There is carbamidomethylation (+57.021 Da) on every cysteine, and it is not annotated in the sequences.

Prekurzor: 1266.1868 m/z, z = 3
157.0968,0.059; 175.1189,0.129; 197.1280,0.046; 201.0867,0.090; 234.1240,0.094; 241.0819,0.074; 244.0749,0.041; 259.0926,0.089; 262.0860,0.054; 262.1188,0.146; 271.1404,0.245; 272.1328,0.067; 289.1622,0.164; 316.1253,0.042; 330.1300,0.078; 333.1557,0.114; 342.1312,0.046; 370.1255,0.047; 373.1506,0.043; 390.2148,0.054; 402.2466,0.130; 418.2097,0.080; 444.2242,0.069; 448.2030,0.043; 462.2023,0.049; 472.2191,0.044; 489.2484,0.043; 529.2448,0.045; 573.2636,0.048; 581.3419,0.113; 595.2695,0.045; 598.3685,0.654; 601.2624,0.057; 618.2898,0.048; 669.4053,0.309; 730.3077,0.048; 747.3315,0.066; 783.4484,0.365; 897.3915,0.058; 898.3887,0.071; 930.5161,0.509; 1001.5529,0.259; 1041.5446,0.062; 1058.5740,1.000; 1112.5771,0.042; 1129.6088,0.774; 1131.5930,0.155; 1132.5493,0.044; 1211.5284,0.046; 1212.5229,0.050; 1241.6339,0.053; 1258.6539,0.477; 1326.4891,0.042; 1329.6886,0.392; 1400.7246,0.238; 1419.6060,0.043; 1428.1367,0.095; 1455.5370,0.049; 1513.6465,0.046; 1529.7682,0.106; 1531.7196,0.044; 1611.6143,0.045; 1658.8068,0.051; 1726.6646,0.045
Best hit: GVNFAEEPMRS(+79.97)DS(+79.97)ENGEEEEAAEAGAFNAPVINR
P(correct): 99%
Mods: phosphorylation on S11 and phosphorylation on S13
Elemental formula: C151H232N44O65P2S
Explained intensity: 85%
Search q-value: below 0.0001
Taxon: Mus musculus
Order not fixed by the main ion series: G1-V2, P8-E18, P30-V31
What each peak is:
m/z 1058.5740: y10
m/z 1129.6088: y11
m/z 598.3685: y5
m/z 930.5161: y8
m/z 1258.6539: y12
m/z 1329.6886: y13
m/z 783.4484: y7
m/z 669.4053: y6
m/z 1001.5529: y9
m/z 271.1404: b3
m/z 1400.7246: y14
m/z 289.1622: y2
m/z 262.1188: internal-NF
m/z 402.2466: y3
m/z 175.1189: y1
m/z 333.1557: internal-NFA
m/z 581.3419: y5-NH3
m/z 1529.7682: y15
m/z 234.1240: internal-NF-CO
m/z 201.0867: internal-AE
m/z 259.0926: internal-EE
m/z 418.2097: b4
m/z 330.1300: internal-AEE
m/z 241.0819: internal-EE-H2O
m/z 272.1328: y2-NH3
m/z 747.3315: b7
m/z 1041.5446: y10-NH3
m/z 157.0968: b2
m/z 601.2624: b6-NH3
m/z 390.2148: a4
m/z 1241.6339: y12-NH3
m/z 1658.8068: y16
m/z 462.2023: internal-NFAE
m/z 730.3077: b7-NH3
m/z 618.2898: b6
m/z 197.1280: internal-PV
m/z 1611.6143: b14-H3PO4
m/z 472.2191: b5-NH3
m/z 489.2484: b5
m/z 1112.5771: y11-NH3

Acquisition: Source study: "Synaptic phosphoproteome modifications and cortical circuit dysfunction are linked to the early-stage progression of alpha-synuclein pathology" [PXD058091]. Species of origin: Mus musculus. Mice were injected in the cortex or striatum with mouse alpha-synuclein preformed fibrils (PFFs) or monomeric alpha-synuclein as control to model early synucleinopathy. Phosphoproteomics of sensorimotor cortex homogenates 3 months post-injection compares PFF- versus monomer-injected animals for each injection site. Experimental condition: strain: C57; material: sensorimotor cortex homogenate; treatment: alpha-synuclein preformed fibrils; time: 3 months post-injection; extract: phosphopeptide enrichment (PolyMAC). The proteins were cleaved with trypsin. The fragmentation method was HCD, and the measurements were made on Orbitrap Fusion Lumos.